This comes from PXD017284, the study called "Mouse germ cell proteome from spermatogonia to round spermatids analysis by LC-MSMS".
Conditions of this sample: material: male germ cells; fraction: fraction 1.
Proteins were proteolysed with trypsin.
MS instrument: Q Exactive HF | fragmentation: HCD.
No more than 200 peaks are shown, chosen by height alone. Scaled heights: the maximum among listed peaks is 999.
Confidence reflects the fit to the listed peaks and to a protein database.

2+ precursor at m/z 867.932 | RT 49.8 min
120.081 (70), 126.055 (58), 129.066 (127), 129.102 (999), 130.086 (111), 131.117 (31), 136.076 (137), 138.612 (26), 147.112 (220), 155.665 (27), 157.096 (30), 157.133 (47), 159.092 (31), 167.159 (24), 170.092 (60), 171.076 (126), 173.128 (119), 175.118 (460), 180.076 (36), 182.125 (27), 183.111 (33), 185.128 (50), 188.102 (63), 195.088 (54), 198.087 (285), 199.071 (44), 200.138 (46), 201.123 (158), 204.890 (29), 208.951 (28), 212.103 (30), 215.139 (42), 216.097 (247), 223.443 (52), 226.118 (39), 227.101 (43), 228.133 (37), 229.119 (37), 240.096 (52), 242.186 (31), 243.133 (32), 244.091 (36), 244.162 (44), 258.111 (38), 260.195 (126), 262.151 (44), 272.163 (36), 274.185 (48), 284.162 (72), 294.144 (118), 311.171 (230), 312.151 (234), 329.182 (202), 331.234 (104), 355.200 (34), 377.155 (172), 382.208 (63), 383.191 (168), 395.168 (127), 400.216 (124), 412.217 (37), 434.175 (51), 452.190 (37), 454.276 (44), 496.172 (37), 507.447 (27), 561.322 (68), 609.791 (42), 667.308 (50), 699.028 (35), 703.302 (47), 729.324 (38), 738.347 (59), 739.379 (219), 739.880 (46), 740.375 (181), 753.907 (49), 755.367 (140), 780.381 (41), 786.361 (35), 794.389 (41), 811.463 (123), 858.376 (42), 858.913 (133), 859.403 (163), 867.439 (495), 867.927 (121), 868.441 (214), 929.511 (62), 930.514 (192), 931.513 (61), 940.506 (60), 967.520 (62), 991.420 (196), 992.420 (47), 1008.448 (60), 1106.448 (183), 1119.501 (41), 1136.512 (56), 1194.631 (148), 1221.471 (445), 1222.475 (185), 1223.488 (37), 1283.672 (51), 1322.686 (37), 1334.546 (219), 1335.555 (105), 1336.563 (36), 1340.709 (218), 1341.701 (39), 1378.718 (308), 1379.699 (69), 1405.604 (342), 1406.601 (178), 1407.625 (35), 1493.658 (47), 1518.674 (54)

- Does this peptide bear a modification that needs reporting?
  No, there is none to report.

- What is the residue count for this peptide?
  A total of 15 residues.

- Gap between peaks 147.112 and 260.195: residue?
  The match is leucine or isoleucine (L/I): gap 113.083, residue mass 113.084.

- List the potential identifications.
  EQHGTEIEHLTEALK
P(correct): 0.99
Not ruled out: none close

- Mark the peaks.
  {"147.112": "y1", "260.195": "y2", "331.234": "y3", "561.322": "y5", "811.463": "y7", "940.506": "y8", "1283.672": "y11", "1340.709": "y12", "739.379": "y13++", "258.111": "b2", "395.168": "b3", "452.190": "b4", "738.347": "b13++", "129.102": "y1-H2O", "130.086": "y1-NH3", "242.186": "y2-H2O", "1322.686": "y12-H2O", "240.096": "b2-H2O", "377.155": "b3-H2O", "434.175": "b4-H2O", "729.324": "b13-H2O++", "786.361": "b14-NH3++", "858.913": "prec-H2O++", "859.403": "prec-NH3++", "739.880": "y13++ isotope", "1341.701": "y12 isotope"}